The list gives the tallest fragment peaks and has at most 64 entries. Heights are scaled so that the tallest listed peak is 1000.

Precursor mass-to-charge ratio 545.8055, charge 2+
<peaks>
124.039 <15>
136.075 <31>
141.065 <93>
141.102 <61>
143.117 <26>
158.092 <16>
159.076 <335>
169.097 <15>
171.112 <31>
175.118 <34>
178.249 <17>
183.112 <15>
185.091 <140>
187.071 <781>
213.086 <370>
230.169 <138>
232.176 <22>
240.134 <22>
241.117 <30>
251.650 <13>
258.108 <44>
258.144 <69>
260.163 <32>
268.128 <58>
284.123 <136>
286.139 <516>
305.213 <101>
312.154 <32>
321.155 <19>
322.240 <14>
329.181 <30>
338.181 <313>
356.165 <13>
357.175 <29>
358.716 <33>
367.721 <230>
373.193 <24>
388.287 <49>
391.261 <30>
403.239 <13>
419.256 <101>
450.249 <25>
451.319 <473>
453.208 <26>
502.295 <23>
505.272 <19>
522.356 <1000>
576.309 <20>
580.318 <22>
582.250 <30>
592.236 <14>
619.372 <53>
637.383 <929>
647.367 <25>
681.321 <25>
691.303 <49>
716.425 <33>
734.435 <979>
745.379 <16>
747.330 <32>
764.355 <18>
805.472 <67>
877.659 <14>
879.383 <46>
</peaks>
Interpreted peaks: y1+ at 451.319 | y2+ at 522.356 | y3+ at 637.383 | y4+ at 734.435 | y4++ at 367.721 | y5+ at 805.472 | y5++ at 403.239 | b2+ at 187.071 | b3+ at 286.139 | b4+ at 357.175 | y3-H2O+ at 619.372 | y4-H2O+ at 716.425 | y4-H2O++ at 358.716 | b3-H2O+ at 268.128 | a2+ at 159.076 | a3+ at 258.144 | a4+ at 329.181 | int(AP-CO) at 141.102 | int(VA-CO) at 143.117 | int(AP) at 169.097 | int(VA) at 171.112 | int(PD-CO) at 185.091 | int(PD) at 213.086 | int(APD) at 284.123 | intact tag at 305.213
Best candidate: GEVAPDAK(tmtpro)
Confidence: almost certain, 99%
Alternative assignments: none close
Elemental formula: C41[13C]7H80N10[15N]2O16
Monoisotopic mass: 1089.5991 Da
Error: -2.4 ppm
Share of listed intensity explained: 81%
Backbone bonds with an ion: 6 of 7
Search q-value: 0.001
Protein: Galectin-1 (LGALS1, P09382)
Residues: 22-29
Organism: Homo sapiens

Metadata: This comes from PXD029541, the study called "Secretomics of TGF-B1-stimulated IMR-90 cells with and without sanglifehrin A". Sample species: Homo sapiens. Sample details: strain: IMR-90; material: lung fibroblast culture supernatant (secretome); method: TMT multiplexed, Orbitrap Fusion Lumos; extract: tryptic peptides. Protein digestion was performed with trypsin.